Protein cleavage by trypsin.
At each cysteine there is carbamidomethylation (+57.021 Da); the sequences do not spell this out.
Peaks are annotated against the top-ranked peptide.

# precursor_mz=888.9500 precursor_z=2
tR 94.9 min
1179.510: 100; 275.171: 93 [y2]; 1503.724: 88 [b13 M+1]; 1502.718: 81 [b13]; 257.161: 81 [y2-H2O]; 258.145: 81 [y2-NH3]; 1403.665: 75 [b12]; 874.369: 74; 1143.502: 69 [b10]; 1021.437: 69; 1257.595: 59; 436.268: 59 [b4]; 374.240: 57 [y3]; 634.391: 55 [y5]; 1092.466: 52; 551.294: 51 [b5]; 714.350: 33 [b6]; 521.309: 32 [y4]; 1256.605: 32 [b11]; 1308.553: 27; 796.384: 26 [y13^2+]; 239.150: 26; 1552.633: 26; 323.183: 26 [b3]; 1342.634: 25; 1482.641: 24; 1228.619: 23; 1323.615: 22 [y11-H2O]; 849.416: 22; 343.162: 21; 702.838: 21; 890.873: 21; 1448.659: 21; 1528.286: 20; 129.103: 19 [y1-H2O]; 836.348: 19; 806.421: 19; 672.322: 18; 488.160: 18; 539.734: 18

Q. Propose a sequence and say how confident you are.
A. KGHLDYQEGDLFVQK 0.99